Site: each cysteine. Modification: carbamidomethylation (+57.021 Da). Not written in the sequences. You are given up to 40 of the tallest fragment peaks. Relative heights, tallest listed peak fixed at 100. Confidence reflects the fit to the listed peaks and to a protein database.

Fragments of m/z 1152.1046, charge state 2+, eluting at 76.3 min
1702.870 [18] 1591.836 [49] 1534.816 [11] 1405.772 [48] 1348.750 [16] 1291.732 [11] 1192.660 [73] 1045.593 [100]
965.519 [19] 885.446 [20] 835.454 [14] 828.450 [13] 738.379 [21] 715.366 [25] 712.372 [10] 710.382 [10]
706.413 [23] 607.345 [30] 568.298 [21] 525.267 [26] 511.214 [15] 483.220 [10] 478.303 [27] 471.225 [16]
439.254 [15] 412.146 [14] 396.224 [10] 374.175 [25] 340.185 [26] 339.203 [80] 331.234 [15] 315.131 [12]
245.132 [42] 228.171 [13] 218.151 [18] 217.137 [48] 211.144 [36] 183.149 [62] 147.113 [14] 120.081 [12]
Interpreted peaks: y1+ (147.113) | y2+ (218.151) | y3+ (331.234) | y4+ (478.303) | y5+ (607.345) | y6+ (706.413) | y7+ (835.454) | y9+ (1045.593) | y10+ (1192.660) | y11+ (1291.732) | y12+ (1348.750) | y13+ (1405.772) | y14+ (1534.816) | y15+ (1591.836) | y18++ (965.519) | b2+ (245.132) | b3+ (374.175) | b4+ (471.225) | b6+ (712.372) | y16-NH3+ (1702.870) | a2+ (217.137) | internal-PI-CO (183.149) | internal-PI (211.144) | internal-QGE (315.131) | internal-PIQ (339.203) | internal-LEP (340.185) | internal-PIQG (396.224) | internal-PLEV (439.254) | internal-PIQGE (525.267) | internal-PLEVE (568.298) | internal-PLEVEF (715.366) | F immonium (120.081)
Peptide call: MLEPIQGEGGVFPLEVEFLAK (99%)
Mods: none; Precursor error: +1.2 ppm; Share of listed intensity explained: 89%; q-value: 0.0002; Measured neutral mass: 2302.195 Da; Cleavage: one end was not made by the enzyme

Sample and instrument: The proteins were cleaved with trypsin. How were the spectra acquired? On Orbitrap Exploris 480, using HCD.